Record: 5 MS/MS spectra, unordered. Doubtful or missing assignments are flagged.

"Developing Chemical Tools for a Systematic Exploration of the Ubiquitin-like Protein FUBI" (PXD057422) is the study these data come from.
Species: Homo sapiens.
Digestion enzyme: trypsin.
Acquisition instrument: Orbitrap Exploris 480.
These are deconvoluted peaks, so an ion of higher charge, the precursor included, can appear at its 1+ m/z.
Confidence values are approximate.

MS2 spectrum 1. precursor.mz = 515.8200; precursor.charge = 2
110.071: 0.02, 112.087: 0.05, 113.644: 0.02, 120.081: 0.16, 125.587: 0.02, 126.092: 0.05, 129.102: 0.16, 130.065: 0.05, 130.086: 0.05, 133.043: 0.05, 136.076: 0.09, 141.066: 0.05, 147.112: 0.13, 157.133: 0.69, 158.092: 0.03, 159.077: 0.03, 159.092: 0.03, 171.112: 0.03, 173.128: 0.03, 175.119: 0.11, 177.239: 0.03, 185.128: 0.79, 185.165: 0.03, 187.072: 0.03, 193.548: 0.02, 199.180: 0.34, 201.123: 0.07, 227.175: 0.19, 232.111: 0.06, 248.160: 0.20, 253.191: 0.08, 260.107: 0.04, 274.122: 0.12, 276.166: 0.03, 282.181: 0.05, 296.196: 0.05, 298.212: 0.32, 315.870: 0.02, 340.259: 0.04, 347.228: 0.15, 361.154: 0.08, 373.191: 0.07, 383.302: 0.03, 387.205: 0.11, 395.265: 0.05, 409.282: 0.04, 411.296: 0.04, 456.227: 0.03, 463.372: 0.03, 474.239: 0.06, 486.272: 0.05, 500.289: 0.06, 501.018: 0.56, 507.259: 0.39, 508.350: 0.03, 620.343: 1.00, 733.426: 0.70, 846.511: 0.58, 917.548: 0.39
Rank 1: ALLIKCLEK [0.80]
Observed mass: 1029.625 Da
Fragment annotation:
110.071: 0.02 (n/a), 112.087: 0.05 (n/a), 113.644: 0.02 (n/a), 120.081: 0.16 (n/a), 125.587: 0.02 (n/a), 126.092: 0.05 (n/a), 129.102: 0.16 (y1-H2O+), 130.065: 0.05 (n/a), 130.086: 0.05 (y1-NH3+), 133.043: 0.05 (n/a), 136.076: 0.09 (n/a), 141.066: 0.05 (n/a), 147.112: 0.13 (y1+), 157.133: 0.69 (a2+), 158.092: 0.03 (n/a), 159.077: 0.03 (n/a), 159.092: 0.03 (n/a), 171.112: 0.03 (n/a), 173.128: 0.03 (n/a), 175.119: 0.11 (n/a), 177.239: 0.03 (n/a), 185.128: 0.79 (b2+), 185.165: 0.03 (n/a), 187.072: 0.03 (n/a), 193.548: 0.02 (n/a), 199.180: 0.34 (internal-LL-CO), 201.123: 0.07 (n/a), 227.175: 0.19 (internal-LL), 232.111: 0.06 (internal-KC), 248.160: 0.20 (n/a), 253.191: 0.08 (n/a), 260.107: 0.04 (n/a), 274.122: 0.12 (n/a), 276.166: 0.03 (n/a), 282.181: 0.05 (n/a), 296.196: 0.05 (n/a), 298.212: 0.32 (b3+), 315.870: 0.02 (n/a), 340.259: 0.04 (internal-LLI), 347.228: 0.15 (n/a), 361.154: 0.08 (n/a), 373.191: 0.07 (n/a), 383.302: 0.03 (a4+), 387.205: 0.11 (n/a), 395.265: 0.05 (n/a), 409.282: 0.04 (n/a), 411.296: 0.04 (b4+), 456.227: 0.03 (n/a), 463.372: 0.03 (n/a), 474.239: 0.06 (y4-H2O+), 486.272: 0.05 (n/a), 500.289: 0.06 (n/a), 501.018: 0.56 (n/a), 507.259: 0.39 (n/a), 508.350: 0.03 (n/a), 620.343: 1.00 (y5+), 733.426: 0.70 (y6+), 846.511: 0.58 (y7+), 917.548: 0.39 (n/a)

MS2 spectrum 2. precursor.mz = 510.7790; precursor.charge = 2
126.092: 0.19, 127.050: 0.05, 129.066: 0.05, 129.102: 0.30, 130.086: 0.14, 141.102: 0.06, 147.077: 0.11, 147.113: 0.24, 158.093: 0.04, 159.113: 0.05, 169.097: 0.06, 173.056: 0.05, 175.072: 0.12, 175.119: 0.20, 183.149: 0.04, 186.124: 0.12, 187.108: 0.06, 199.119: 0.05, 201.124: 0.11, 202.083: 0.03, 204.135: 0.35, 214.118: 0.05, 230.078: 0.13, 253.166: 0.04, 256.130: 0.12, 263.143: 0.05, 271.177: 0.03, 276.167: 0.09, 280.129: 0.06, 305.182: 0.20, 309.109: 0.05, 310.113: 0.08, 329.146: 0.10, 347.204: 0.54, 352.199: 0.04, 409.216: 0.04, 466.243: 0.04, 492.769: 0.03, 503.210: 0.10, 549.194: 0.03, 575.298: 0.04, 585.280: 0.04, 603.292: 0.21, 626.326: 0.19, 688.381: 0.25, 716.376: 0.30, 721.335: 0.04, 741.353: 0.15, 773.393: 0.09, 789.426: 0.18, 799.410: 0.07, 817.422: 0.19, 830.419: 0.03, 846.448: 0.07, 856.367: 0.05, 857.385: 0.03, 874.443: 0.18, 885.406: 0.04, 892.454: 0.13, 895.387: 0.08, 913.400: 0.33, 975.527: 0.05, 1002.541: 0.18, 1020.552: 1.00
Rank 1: Q[+0.9840]TCIRIGTK [0.60]; or Q[+0.9840]TCRIIGTK [0.05]
Observed mass: 1019.543 Da
Fragment annotation (top candidate):
126.092: 0.19 (n/a), 127.050: 0.05 (n/a), 129.066: 0.05 (n/a), 129.102: 0.30 (y1-H2O+), 130.086: 0.14 (y1-NH3+), 141.102: 0.06 (n/a), 147.077: 0.11 (n/a), 147.113: 0.24 (y1+), 158.093: 0.04 (n/a), 159.113: 0.05 (n/a), 169.097: 0.06 (n/a), 173.056: 0.05 (n/a), 175.072: 0.12 (n/a), 175.119: 0.20 (n/a), 183.149: 0.04 (n/a), 186.124: 0.12 (n/a), 187.108: 0.06 (n/a), 199.119: 0.05 (n/a), 201.124: 0.11 (y4-NH3++), 202.083: 0.03 (n/a), 204.135: 0.35 (n/a), 214.118: 0.05 (n/a), 230.078: 0.13 (n/a), 253.166: 0.04 (n/a), 256.130: 0.12 (n/a), 263.143: 0.05 (n/a), 271.177: 0.03 (n/a), 276.167: 0.09 (n/a), 280.129: 0.06 (n/a), 305.182: 0.20 (y3+), 309.109: 0.05 (n/a), 310.113: 0.08 (n/a), 329.146: 0.10 (n/a), 347.204: 0.54 (n/a), 352.199: 0.04 (n/a), 409.216: 0.04 (n/a), 466.243: 0.04 (n/a), 492.769: 0.03 (n/a), 503.210: 0.10 (n/a), 549.194: 0.03 (n/a), 575.298: 0.04 (a5+), 585.280: 0.04 (b5-H2O+), 603.292: 0.21 (b5+), 626.326: 0.19 (n/a), 688.381: 0.25 (a6+), 716.376: 0.30 (b6+), 721.335: 0.04 (n/a), 741.353: 0.15 (n/a), 773.393: 0.09 (b7+), 789.426: 0.18 (n/a), 799.410: 0.07 (n/a), 817.422: 0.19 (n/a), 830.419: 0.03 (n/a), 846.448: 0.07 (a8+), 856.367: 0.05 (n/a), 857.385: 0.03 (n/a), 874.443: 0.18 (b8+), 885.406: 0.04 (n/a), 892.454: 0.13 (n/a), 895.387: 0.08 (n/a), 913.400: 0.33 (n/a), 975.527: 0.05 (n/a), 1002.541: 0.18 (n/a), 1020.552: 1.00 (p+)

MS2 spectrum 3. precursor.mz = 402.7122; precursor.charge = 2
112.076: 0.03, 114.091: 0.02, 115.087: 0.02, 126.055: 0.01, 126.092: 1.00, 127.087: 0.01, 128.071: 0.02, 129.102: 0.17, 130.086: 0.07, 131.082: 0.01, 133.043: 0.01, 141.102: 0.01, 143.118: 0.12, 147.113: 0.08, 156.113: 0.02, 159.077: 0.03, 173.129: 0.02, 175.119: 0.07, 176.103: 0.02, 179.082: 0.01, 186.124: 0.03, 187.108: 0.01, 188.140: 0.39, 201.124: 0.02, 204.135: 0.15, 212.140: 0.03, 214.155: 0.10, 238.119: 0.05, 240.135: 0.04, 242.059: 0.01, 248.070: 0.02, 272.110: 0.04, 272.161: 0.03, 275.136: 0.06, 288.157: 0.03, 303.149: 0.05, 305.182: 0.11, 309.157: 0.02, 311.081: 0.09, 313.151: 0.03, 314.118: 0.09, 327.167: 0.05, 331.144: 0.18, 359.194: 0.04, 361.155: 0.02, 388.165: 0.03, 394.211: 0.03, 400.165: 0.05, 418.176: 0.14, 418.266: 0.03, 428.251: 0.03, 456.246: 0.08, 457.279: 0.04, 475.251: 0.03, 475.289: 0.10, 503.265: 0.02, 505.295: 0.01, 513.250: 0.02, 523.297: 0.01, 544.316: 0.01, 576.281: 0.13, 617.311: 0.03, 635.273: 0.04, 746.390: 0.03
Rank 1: IGGSGMPGK at M+1 [0.65]
Observed mass: 803.410 Da (M+1 peak)
Fragment annotation:
112.076: 0.03 (n/a), 114.091: 0.02 (n/a), 115.087: 0.02 (n/a), 126.055: 0.01 (n/a), 126.092: 1.00 (n/a), 127.087: 0.01 (n/a), 128.071: 0.02 (n/a), 129.102: 0.17 (y1-H2O+), 130.086: 0.07 (y1-NH3+), 131.082: 0.01 (n/a), 133.043: 0.01 (n/a), 141.102: 0.01 (n/a), 143.118: 0.12 (a2+), 147.113: 0.08 (y1+), 156.113: 0.02 (n/a), 159.077: 0.03 (n/a), 173.129: 0.02 (n/a), 175.119: 0.07 (n/a), 176.103: 0.02 (n/a), 179.082: 0.01 (n/a), 186.124: 0.03 (y2-H2O+), 187.108: 0.01 (y2-NH3+), 188.140: 0.39 (n/a), 201.124: 0.02 (n/a), 204.135: 0.15 (y2+), 212.140: 0.03 (n/a), 214.155: 0.10 (n/a), 238.119: 0.05 (n/a), 240.135: 0.04 (n/a), 242.059: 0.01 (n/a), 248.070: 0.02 (n/a), 272.110: 0.04 (n/a), 272.161: 0.03 (n/a), 275.136: 0.06 (n/a), 288.157: 0.03 (n/a), 303.149: 0.05 (n/a), 305.182: 0.11 (n/a), 309.157: 0.02 (n/a), 311.081: 0.09 (n/a), 313.151: 0.03 (n/a), 314.118: 0.09 (n/a), 327.167: 0.05 (n/a), 331.144: 0.18 (n/a), 359.194: 0.04 (n/a), 361.155: 0.02 (n/a), 388.165: 0.03 (n/a), 394.211: 0.03 (n/a), 400.165: 0.05 (n/a), 418.176: 0.14 (n/a), 418.266: 0.03 (n/a), 428.251: 0.03 (n/a), 456.246: 0.08 (n/a), 457.279: 0.04 (n/a), 475.251: 0.03 (n/a), 475.289: 0.10 (n/a), 503.265: 0.02 (n/a), 505.295: 0.01 (n/a), 513.250: 0.02 (n/a), 523.297: 0.01 (n/a), 544.316: 0.01 (n/a), 576.281: 0.13 (y6+), 617.311: 0.03 (n/a), 635.273: 0.04 (n/a), 746.390: 0.03 (n/a)

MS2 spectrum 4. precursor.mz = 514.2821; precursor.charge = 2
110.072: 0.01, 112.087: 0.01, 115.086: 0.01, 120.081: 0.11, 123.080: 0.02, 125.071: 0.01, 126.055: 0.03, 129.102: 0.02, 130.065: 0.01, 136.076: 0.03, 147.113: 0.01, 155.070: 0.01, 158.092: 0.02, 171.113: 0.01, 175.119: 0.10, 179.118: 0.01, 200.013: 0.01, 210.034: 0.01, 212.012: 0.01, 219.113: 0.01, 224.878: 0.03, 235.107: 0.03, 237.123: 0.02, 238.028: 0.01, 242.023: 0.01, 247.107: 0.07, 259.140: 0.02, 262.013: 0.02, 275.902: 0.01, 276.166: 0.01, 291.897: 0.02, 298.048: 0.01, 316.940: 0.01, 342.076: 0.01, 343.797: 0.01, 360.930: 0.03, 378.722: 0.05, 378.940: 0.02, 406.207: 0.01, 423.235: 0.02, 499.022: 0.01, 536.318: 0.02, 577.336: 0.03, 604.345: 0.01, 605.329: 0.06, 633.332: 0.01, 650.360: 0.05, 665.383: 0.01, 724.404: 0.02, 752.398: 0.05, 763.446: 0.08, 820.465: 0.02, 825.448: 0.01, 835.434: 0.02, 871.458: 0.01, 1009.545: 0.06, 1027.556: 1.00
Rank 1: KFTDLFEK [0.70]
Observed mass: 1026.550 Da
Fragment annotation:
110.072: 0.01 (n/a), 112.087: 0.01 (n/a), 115.086: 0.01 (n/a), 120.081: 0.11 (Imm-F), 123.080: 0.02 (n/a), 125.071: 0.01 (n/a), 126.055: 0.03 (n/a), 129.102: 0.02 (y1-H2O+), 130.065: 0.01 (n/a), 136.076: 0.03 (n/a), 147.113: 0.01 (y1+), 155.070: 0.01 (n/a), 158.092: 0.02 (n/a), 171.113: 0.01 (n/a), 175.119: 0.10 (n/a), 179.118: 0.01 (n/a), 200.013: 0.01 (n/a), 210.034: 0.01 (n/a), 212.012: 0.01 (n/a), 219.113: 0.01 (n/a), 224.878: 0.03 (n/a), 235.107: 0.03 (n/a), 237.123: 0.02 (n/a), 238.028: 0.01 (n/a), 242.023: 0.01 (n/a), 247.107: 0.07 (n/a), 259.140: 0.02 (b2-NH3+), 262.013: 0.02 (n/a), 275.902: 0.01 (n/a), 276.166: 0.01 (b2+), 291.897: 0.02 (n/a), 298.048: 0.01 (n/a), 316.940: 0.01 (n/a), 342.076: 0.01 (n/a), 343.797: 0.01 (n/a), 360.930: 0.03 (n/a), 378.722: 0.05 (n/a), 378.940: 0.02 (n/a), 406.207: 0.01 (y3-NH3+), 423.235: 0.02 (y3+), 499.022: 0.01 (n/a), 536.318: 0.02 (y4+), 577.336: 0.03 (a5+), 604.345: 0.01 (n/a), 605.329: 0.06 (b5+), 633.332: 0.01 (y5-H2O+), 650.360: 0.05 (n/a), 665.383: 0.01 (n/a), 724.404: 0.02 (a6+), 752.398: 0.05 (b6+), 763.446: 0.08 (n/a), 820.465: 0.02 (n/a), 825.448: 0.01 (n/a), 835.434: 0.02 (n/a), 871.458: 0.01 (n/a), 1009.545: 0.06 (n/a), 1027.556: 1.00 (p+)

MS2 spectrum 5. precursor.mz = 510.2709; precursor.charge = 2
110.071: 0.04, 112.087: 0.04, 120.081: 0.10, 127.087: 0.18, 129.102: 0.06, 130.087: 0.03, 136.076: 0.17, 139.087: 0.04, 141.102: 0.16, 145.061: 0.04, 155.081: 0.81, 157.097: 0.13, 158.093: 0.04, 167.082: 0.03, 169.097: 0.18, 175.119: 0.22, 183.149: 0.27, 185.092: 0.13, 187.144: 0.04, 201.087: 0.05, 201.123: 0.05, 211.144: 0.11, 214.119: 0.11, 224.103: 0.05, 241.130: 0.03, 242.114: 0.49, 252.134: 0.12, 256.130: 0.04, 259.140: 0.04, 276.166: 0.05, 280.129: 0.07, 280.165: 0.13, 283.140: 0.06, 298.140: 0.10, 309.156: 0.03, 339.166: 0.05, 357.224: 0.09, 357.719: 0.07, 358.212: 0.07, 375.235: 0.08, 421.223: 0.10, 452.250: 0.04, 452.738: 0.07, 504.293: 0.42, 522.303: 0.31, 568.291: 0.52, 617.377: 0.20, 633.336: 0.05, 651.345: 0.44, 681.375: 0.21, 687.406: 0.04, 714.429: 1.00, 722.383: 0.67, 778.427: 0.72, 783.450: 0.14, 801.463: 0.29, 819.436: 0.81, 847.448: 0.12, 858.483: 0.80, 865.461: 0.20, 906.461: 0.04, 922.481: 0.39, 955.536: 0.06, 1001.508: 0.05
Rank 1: PGSPIFVM[Oxidation]R [0.99]
Explained intensity: 60%
Observed mass: 1018.527 Da
Fragment annotation:
110.071: 0.04 (n/a), 112.087: 0.04 (Imm-R-NH3), 120.081: 0.10 (Imm-F), 127.087: 0.18 (a2+), 129.102: 0.06 (n/a), 130.087: 0.03 (n/a), 136.076: 0.17 (n/a), 139.087: 0.04 (n/a), 141.102: 0.16 (n/a), 145.061: 0.04 (n/a), 155.081: 0.81 (b2+), 157.097: 0.13 (n/a), 158.093: 0.04 (y1-NH3+), 167.082: 0.03 (n/a), 169.097: 0.18 (n/a), 175.119: 0.22 (y1+), 183.149: 0.27 (n/a), 185.092: 0.13 (n/a), 187.144: 0.04 (n/a), 201.087: 0.05 (n/a), 201.123: 0.05 (n/a), 211.144: 0.11 (n/a), 214.119: 0.11 (a3+), 224.103: 0.05 (b3-H2O+), 241.130: 0.03 (n/a), 242.114: 0.49 (b3+), 252.134: 0.12 (n/a), 256.130: 0.04 (n/a), 259.140: 0.04 (n/a), 276.166: 0.05 (n/a), 280.129: 0.07 (n/a), 280.165: 0.13 (n/a), 283.140: 0.06 (n/a), 298.140: 0.10 (n/a), 309.156: 0.03 (n/a), 339.166: 0.05 (b4+), 357.224: 0.09 (y3-CH4SO+), 357.719: 0.07 (n/a), 358.212: 0.07 (internal-PIF), 375.235: 0.08 (n/a), 421.223: 0.10 (y3+), 452.250: 0.04 (b5+), 452.738: 0.07 (y8-H2O++), 504.293: 0.42 (y4-CH4SO+), 522.303: 0.31 (n/a), 568.291: 0.52 (y4+), 617.377: 0.20 (y5-CH4SO+), 633.336: 0.05 (n/a), 651.345: 0.44 (n/a), 681.375: 0.21 (y5+), 687.406: 0.04 (n/a), 714.429: 1.00 (y6-CH4SO+), 722.383: 0.67 (n/a), 778.427: 0.72 (y6+), 783.450: 0.14 (n/a), 801.463: 0.29 (y7-CH4SO+), 819.436: 0.81 (n/a), 847.448: 0.12 (y7-H2O+), 858.483: 0.80 (y8-CH4SO+), 865.461: 0.20 (y7+), 906.461: 0.04 (n/a), 922.481: 0.39 (y8+), 955.536: 0.06 (n/a), 1001.508: 0.05 (n/a)